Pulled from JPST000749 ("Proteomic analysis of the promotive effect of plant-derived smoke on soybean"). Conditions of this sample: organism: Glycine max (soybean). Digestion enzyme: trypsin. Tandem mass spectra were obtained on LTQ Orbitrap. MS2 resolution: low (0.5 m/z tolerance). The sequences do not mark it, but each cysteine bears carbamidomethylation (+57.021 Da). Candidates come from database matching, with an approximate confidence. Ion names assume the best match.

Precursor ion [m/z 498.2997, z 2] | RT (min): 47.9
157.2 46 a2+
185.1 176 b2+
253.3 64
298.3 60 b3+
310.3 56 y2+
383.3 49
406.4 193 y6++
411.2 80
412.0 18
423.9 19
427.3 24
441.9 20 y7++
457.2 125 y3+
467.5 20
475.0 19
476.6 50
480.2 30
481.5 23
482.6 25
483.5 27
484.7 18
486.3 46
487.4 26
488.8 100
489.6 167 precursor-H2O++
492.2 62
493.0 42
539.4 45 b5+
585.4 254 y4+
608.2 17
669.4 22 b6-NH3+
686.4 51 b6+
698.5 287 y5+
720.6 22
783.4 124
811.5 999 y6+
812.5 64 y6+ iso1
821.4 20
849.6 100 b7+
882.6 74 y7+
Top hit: LALLQFYK
Certainty: probable, 95%
Mods: none; Calculated mass: 994.5852 Da; Precursor mass error: -0.3 ppm; Matched intensity: 75%; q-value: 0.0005; Measured neutral mass: 994.585 Da; Order taken from the database: none